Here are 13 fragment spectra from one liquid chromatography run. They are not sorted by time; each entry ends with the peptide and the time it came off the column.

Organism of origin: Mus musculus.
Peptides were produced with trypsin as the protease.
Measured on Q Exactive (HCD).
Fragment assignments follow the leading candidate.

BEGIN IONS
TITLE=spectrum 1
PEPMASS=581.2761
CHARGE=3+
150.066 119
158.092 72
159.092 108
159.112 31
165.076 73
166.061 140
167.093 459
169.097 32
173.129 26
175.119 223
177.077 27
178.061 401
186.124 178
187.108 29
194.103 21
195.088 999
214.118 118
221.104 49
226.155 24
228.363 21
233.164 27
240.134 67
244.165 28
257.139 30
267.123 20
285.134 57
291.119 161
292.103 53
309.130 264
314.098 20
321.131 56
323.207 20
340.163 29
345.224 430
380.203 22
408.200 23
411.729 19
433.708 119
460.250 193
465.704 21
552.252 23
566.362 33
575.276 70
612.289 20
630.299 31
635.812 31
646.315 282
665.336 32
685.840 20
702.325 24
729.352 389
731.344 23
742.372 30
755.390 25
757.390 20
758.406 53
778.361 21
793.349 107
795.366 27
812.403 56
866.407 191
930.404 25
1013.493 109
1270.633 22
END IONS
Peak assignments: 175.119 y(1) +R | 345.224 y(3) +LG | 460.250 y(4) +D | 575.276 y(5) +D | 646.315 y(6) +A | 793.349 y(7) +M[Oxidation] | 930.404 y(8) +H | 465.704 y(8)++ | 195.088 b(2) +GH | 309.130 b(3) +N | 408.200 b(4) +V | 552.252 b(6) +GS | 665.336 b(7) +L | 812.403 b(8) +F | 158.092 y(1)-NH3 | 729.352 y(7)-CH4SO | 866.407 y(8)-CH4SO | 433.708 y(8)-CH4SO++ | 630.299 y(11)-H2O++ | 177.077 b(2)-H2O | 291.119 b(3)-H2O | 292.103 b(3)-NH3 | 167.093 a(2) | 380.203 a(4) | 186.124 internal-NV-CO | 214.118 internal-NV | 257.139 internal-FH-CO | 285.134 internal-FH
Rank 1: GHNVGSLFHM[Oxidation]ADDLGR
Chance of being right: 99%
RT (min): 95.6

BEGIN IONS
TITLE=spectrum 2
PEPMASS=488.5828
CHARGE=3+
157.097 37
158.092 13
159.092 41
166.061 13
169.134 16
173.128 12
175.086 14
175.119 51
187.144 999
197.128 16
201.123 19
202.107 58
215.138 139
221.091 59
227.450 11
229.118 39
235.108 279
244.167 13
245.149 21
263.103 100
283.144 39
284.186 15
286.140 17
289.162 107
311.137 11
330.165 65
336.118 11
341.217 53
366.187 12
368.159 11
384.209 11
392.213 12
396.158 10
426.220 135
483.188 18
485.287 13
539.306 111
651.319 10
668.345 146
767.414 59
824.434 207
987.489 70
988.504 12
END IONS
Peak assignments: 175.119 y(1) +R | 289.162 y(3) +GG | 426.220 y(4) +H | 539.306 y(5) +L | 668.345 y(6) +E | 767.414 y(7) +V | 384.209 y(7)++ | 824.434 y(8) +G | 987.489 y(9) +Y | 215.138 b(2) +TL | 330.165 b(3) +D | 158.092 y(1)-NH3 | 651.319 y(6)-NH3 | 197.128 b(2)-H2O | 187.144 a(2) | 157.097 internal-GV | 201.123 internal-LD-CO | 221.091 internal-YG | 229.118 internal-LD | 235.108 internal-DF-CO | 263.103 internal-DF | 283.144 internal-FY-CO | 286.140 internal-GVE | 311.137 internal-FY | 368.159 internal-FYG | 483.188 internal-DFYG
Rank 1: TLDFYGVELHGGR
Chance of being right: 99%
RT (min): 120.6

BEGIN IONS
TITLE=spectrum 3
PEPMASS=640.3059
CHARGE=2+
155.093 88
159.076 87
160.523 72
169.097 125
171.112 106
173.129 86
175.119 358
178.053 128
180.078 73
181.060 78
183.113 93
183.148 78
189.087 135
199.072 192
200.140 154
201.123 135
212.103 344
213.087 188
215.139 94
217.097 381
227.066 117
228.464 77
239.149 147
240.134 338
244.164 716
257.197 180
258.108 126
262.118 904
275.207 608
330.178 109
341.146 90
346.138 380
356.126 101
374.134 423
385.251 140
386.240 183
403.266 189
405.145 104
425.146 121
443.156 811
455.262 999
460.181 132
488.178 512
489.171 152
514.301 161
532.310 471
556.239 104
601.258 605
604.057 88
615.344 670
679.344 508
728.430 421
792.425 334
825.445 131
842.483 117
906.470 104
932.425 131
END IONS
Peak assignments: 275.207 y(2) +KK | 403.266 y(3) +Q | 532.310 y(4) +E | 679.344 y(5) +M[Oxidation] | 792.425 y(6) +L | 906.470 y(7) +N | 227.066 b(2) +[Gln->pyro-Glu]-QD | 374.134 b(3) +F | 488.178 b(4) +N | 601.258 b(5) +L | 257.197 y(2)-H2O | 386.240 y(3)-NH3 | 514.301 y(4)-H2O | 615.344 y(5)-CH4SO | 728.430 y(6)-CH4SO | 356.126 b(3)-H2O | 199.072 a(2) | 346.138 a(3) | 460.181 a(4) | 405.145 internal-M[Oxidation]EQ
Rank 1: [Gln->pyro-Glu]-QDFNLM[Oxidation]EQKK
Chance of being right: 99%
RT (min): 72.4

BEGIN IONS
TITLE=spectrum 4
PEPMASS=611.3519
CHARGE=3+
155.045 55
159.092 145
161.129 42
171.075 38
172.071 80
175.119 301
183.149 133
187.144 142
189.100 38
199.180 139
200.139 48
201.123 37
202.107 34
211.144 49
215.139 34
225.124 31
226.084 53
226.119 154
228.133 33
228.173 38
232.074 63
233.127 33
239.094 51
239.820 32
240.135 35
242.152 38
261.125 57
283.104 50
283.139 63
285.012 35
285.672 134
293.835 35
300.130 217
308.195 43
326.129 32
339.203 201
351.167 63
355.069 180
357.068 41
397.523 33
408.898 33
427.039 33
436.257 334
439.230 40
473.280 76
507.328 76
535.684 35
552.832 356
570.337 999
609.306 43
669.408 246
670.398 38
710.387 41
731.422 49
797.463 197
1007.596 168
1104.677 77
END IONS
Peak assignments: 175.119 y(1) +R | 473.280 y(4) +GQL | 570.337 y(5) +P | 285.672 y(5)++ | 669.408 y(6) +V | 797.463 y(7) +Q | 1007.596 y(9) +PL | 552.832 y(10)++ +P | 172.071 b(2) +GN | 300.130 b(3) +Q | 155.045 b(2)-NH3 | 283.104 b(3)-NH3 | 710.387 b(7)-H2O | 183.149 internal-LP-CO | 187.144 internal-LT-CO | 200.139 internal-QV-CO | 211.144 internal-LP | 215.139 internal-LT | 228.133 internal-QV | 242.152 internal-QL | 283.139 internal-PGQ | 308.195 internal-LPP | 339.203 internal-PLQ | 436.257 internal-PPLQ
Rank 1: GNQLTTLPPLQVPGQLR
Chance of being right: 99%
RT (min): 155.3

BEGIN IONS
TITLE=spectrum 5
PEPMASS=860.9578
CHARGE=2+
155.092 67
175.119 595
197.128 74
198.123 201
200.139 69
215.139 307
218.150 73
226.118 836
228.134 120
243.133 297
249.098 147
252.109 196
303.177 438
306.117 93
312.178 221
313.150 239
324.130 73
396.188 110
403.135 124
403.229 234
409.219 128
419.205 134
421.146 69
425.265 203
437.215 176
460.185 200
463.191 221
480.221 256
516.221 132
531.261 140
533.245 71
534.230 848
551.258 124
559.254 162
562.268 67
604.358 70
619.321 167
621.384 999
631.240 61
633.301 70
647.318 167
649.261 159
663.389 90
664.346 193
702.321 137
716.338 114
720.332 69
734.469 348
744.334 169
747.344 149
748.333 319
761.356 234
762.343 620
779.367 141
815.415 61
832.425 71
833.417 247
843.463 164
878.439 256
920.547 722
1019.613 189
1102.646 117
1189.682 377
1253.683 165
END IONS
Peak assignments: 175.119 y(1) +R | 312.178 y(2) +H | 425.265 y(3) +L | 621.384 y(5) +PV | 734.469 y(6) +L | 920.547 y(7) +W | 1019.613 y(8) +V | 1253.683 y(10) +SM[Oxidation] | 243.133 b(2) +LE | 604.358 y(5)-NH3 | 1102.646 y(9)-CH4SO | 1189.682 y(10)-CH4SO | 215.139 a(2) | 313.150 internal-PQS | 460.185 internal-PQSM[Oxidation] | 559.254 internal-PQSM[Oxidation]V
Rank 1: LEPQSM[Oxidation]VWLPVLHR
Chance of being right: 90%
RT (min): 137.0

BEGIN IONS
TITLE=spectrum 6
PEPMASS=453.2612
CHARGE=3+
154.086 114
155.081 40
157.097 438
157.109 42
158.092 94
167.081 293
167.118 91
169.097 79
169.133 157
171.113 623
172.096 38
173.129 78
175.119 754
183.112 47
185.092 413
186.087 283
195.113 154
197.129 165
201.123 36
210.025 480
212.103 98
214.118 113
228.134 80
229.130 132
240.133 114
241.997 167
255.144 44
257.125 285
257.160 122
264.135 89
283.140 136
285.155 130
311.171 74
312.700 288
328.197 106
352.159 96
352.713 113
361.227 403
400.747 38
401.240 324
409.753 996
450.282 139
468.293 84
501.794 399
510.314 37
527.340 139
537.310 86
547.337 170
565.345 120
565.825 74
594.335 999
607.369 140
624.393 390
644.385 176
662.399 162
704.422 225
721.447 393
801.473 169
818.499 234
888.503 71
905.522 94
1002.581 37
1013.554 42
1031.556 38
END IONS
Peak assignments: 175.119 y(1) +R | 527.340 y(4) +PVR | 624.393 y(5) +P | 312.700 y(5)++ | 721.447 y(6) +P | 361.227 y(6)++ | 818.499 y(7) +P | 409.753 y(7)++ | 905.522 y(8) +S | 1002.581 y(9) +P | 501.794 y(9)++ | 537.310 y(10)++ +A | 565.825 y(11)++ +G | 594.335 y(12)++ +G | 171.113 b(2) +AV | 228.134 b(3) +G | 285.155 b(4) +G | 157.109 y(1)-H2O | 158.092 y(1)-NH3 | 510.314 y(4)-NH3 | 607.369 y(5)-NH3 | 704.422 y(6)-NH3 | 352.713 y(6)-NH3++ | 801.473 y(7)-NH3 | 401.240 y(7)-NH3++ | 888.503 y(8)-NH3 | 257.160 a(4) | 157.097 internal-VG | 167.081 internal-PS-H2O | 167.118 internal-PP-CO | 169.097 internal-AP | 169.133 internal-PV-CO | 185.092 internal-PS | 186.087 internal-GGA | 195.113 internal-PP | 197.129 internal-PV | 214.118 internal-VGG | 283.140 internal-GGAP | 450.282 internal-PPVR | 547.337 internal-PPPVR | 644.385 internal-PPPPVR
Rank 1: AVGGAPSPPPPVRR
Chance of being right: 99%
RT (min): 48.0

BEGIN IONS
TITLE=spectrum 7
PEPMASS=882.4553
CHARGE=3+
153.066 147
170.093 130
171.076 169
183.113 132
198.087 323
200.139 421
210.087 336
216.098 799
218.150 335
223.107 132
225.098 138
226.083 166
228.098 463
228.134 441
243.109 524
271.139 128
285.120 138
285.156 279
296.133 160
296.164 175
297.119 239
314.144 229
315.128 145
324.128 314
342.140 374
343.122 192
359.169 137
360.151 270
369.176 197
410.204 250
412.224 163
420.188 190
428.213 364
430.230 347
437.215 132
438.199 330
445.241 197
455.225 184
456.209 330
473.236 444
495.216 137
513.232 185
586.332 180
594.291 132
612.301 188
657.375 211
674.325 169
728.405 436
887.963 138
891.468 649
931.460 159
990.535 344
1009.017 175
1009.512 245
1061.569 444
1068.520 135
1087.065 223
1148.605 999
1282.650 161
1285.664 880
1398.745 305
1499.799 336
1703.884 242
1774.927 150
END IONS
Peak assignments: 218.150 y(2) +AK | 430.230 y(4) +PD | 586.332 y(5) +R | 728.405 y(7) +AA | 891.468 y(8) +Y | 990.535 y(9) +V | 1061.569 y(10) +A | 1148.605 y(11) +S | 1285.664 y(12) +H | 1398.745 y(13) +L | 1499.799 y(14) +T | 1703.884 y(16) +GF | 1774.927 y(17) +A | 887.963 y(17)++ | 1009.017 y(19)++ +NQ | 1087.065 y(21)++ +GV | 360.151 b(4) | 473.236 b(5) +L | 200.139 y(2)-H2O | 412.224 y(4)-H2O | 285.156 y(5)-NH3++ | 228.098 b(3)-H2O | 342.140 b(4)-H2O | 343.122 b(4)-NH3 | 455.225 b(5)-H2O | 456.209 b(5)-NH3 | 513.232 b(6)-NH3 | 612.301 b(7)-NH3 | 445.241 a(5) | 198.087 internal-TN-H2O | 216.098 internal-TN | 225.098 internal-HS | 228.134 internal-NL | 243.109 internal-NQ | 271.139 internal-GVN | 296.133 internal-HSA | 314.144 internal-NQA | 1009.512 y(19)++ iso1
Rank 1: GSTNLGVNQAGFTLHSAVYAARPDAK
Chance of being right: 99%
RT (min): 120.5

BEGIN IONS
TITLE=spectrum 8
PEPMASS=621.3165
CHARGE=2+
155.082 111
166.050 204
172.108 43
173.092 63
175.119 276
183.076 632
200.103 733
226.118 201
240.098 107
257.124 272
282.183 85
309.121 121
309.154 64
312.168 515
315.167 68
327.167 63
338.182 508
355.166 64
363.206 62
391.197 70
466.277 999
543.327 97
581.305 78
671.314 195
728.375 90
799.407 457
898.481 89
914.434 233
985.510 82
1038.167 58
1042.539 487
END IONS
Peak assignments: 466.277 y(3) +YRK | 581.305 y(4) +D | 728.375 y(5) +F | 799.407 y(6) +A | 898.481 y(7) +V | 985.510 y(8) +S | 1042.539 y(9) +G | 200.103 b(2) +AQ | 257.124 b(3) +G | 391.197 y(6)-H2O++ | 183.076 b(2)-NH3 | 240.098 b(3)-NH3 | 172.108 a(2) | 315.167 internal-GSVA
Rank 1: AQGSVAFDYRK
Chance of being right: 99%
RT (min): 49.0

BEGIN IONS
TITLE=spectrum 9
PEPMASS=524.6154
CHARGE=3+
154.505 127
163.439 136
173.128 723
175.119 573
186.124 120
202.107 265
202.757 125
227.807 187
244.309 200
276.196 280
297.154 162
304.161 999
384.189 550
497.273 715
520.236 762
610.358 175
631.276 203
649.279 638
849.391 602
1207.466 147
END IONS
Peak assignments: 175.119 y(1) +R | 304.161 y(2) +E | 520.236 y(4) +SE | 649.279 y(5) +E | 849.391 y(7) +SL | 384.189 b(4) | 497.273 b(5) +I | 610.358 b(6) +L | 297.154 internal-PAQ
Rank 1: SPAQILISLESEER
Chance of being right: 99%
RT (min): 164.5

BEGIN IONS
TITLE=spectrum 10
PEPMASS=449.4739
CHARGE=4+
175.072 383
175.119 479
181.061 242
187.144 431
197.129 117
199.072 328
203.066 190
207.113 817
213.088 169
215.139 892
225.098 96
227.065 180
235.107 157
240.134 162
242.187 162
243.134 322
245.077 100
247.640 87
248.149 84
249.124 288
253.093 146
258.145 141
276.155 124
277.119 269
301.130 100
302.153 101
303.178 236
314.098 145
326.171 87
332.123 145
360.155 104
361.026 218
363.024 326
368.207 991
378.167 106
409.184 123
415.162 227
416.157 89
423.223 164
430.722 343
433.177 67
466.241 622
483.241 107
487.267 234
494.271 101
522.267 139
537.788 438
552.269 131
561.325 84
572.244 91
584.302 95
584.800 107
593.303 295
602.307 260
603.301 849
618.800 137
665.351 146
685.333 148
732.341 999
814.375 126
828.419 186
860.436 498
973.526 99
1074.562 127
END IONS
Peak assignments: 175.119 y(1) +R | 303.178 y(2) +Q | 466.241 y(3) +Y | 603.301 y(4) +H | 302.153 y(4)++ | 732.341 y(5) +E | 860.436 y(6) +K | 430.722 y(6)++ | 973.526 y(7) +L | 487.267 y(7)++ | 1074.562 y(8) +T | 537.788 y(8)++ | 602.307 y(9)++ +E | 243.134 b(2) +LE | 593.303 y(9)-H2O++ | 215.139 a(2) | 175.072 internal-DS-CO | 203.066 internal-DS | 207.113 internal-SF-CO | 227.065 internal-ED-H2O | 235.107 internal-SF | 240.134 internal-KE-H2O | 242.187 internal-LK | 245.077 internal-ED | 249.124 internal-FE-CO | 258.145 internal-KE | 277.119 internal-FE | 301.130 internal-HY | 360.155 internal-FET-H2O | 378.167 internal-FET
Rank 1: LEDSFETLKEHYQR
Chance of being right: 99%
RT (min): 92.2

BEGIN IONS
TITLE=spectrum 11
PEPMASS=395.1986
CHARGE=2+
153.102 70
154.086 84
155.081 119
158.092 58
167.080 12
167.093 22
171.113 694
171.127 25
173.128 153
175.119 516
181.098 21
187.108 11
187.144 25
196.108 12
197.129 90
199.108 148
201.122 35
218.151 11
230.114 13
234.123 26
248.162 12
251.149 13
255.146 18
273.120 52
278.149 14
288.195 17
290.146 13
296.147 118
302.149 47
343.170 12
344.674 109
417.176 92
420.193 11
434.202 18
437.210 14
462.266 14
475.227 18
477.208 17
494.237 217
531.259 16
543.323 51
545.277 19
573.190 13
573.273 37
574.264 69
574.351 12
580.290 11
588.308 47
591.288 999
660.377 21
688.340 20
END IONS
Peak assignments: 175.119 y(1) +R | 290.146 y(2) +D | 437.210 y(3) +F | 494.237 y(4) +G | 591.288 y(5) +P | 296.147 y(5)++ | 688.340 y(6) +P | 344.674 y(6)++ | 199.108 b(2) +TP | 158.092 y(1)-NH3 | 273.120 y(2)-NH3 | 477.208 y(4)-NH3 | 573.273 y(5)-H2O | 574.264 y(5)-NH3 | 181.098 b(2)-H2O | 278.149 b(3)-H2O | 171.113 a(2) | 155.081 internal-PG | 302.149 internal-PGF | 417.176 internal-PGFD
Rank 1: TPPGFDR
Chance of being right: 99%
RT (min): 35.5

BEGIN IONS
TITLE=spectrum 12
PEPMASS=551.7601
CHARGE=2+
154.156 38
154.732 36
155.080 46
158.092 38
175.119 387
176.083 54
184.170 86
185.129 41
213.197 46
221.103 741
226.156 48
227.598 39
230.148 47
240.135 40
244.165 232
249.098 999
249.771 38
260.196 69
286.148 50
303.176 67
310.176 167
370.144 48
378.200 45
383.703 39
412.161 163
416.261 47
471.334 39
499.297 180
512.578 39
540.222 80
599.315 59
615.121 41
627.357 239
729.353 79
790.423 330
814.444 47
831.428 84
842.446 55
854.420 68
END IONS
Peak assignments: 175.119 y(1) +R | 303.176 y(2) +Q | 416.261 y(3) +I | 854.420 y(6) +YQM[Oxidation] | 249.098 b(2) +[Gln->pyro-Glu]-QH | 412.161 b(3) +Y | 540.222 b(4) +Q | 158.092 y(1)-NH3 | 286.148 y(2)-NH3 | 499.297 y(4)-CH4SO | 627.357 y(5)-CH4SO | 790.423 y(6)-CH4SO | 221.103 a(2)
Rank 1: [Gln->pyro-Glu]-QHYQM[Oxidation]IQR
Chance of being right: 99%
RT (min): 42.6

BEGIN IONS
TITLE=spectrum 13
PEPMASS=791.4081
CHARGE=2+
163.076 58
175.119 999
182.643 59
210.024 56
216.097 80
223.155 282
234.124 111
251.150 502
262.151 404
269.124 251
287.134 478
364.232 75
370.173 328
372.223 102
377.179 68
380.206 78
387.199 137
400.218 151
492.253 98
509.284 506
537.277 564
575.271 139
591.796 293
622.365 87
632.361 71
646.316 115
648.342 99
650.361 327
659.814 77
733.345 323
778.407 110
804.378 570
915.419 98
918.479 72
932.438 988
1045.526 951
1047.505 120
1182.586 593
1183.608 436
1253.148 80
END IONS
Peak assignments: 175.119 y(1) +R | 387.199 y(3) +PD | 575.271 y(5) +ST | 646.316 y(6) +A | 733.345 y(7) +S | 804.378 y(8) +A | 932.438 y(9) +Q | 1045.526 y(10) +L | 1182.586 y(11) +H | 591.796 y(11)++ | 648.342 y(12)++ +L | 287.134 b(3) +ASQ | 400.218 b(4) +L | 537.277 b(5) +H | 650.361 b(6) +L | 370.173 y(3)-NH3 | 915.419 y(9)-NH3 | 269.124 b(3)-H2O | 918.479 b(9)-H2O | 372.223 a(4) | 509.284 a(5) | 622.365 a(6) | 216.097 internal-SQ | 223.155 internal-LH-CO | 251.150 internal-LH | 364.232 internal-LHL
Rank 1: ASQLHLQASASTPDR
Chance of being right: 99%
RT (min): 55.1